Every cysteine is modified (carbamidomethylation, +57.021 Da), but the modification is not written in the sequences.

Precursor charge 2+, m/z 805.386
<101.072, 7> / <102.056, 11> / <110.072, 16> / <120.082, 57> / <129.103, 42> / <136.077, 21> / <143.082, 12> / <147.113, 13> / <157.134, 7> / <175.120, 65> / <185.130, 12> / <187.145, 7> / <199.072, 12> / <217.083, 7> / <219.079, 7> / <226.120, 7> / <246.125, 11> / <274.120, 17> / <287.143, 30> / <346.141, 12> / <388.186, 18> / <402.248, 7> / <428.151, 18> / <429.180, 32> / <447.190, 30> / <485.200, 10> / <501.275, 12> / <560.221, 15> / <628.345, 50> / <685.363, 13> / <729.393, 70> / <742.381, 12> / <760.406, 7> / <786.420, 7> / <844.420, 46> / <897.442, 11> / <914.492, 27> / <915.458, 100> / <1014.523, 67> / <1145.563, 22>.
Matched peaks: 175.120 [y1 +R], 402.248 [y3 +NL], 628.345 [y5 +PE], 729.393 [y6 +T], 844.420 [y7 +D], 915.458 [y8 +A], 1014.523 [y9 +V], 1145.563 [y10 +M], 217.083 [b2 +Q[+0.9840]S], 897.442 [y8-H2O], 199.072 [b2-H2O], 346.141 [b3-H2O], 447.190 [b4-H2O], 102.056 [a1], 120.082 [F immonium]
Hits:
#1 Q[+0.9840]SFTMVADTPENLR (prob. 99%)
PTMs: deamidation on Q1; Theoretical neutral mass: 1608.7454 Da; Share of listed intensity explained: 60%; Source protein: LIM and SH3 domain protein 1 (LASP1, Q14847); Taxon: Homo sapiens; Residues whose order the peaks leave open: Q1-S2, F3-T4, P10-E11, N12-L13

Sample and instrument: Sample source (organism): Homo sapiens. Experimental condition: material: cell line; strain: OVCA433. Proteins were digested with trypsin. Tandem mass spectra were obtained by HCD.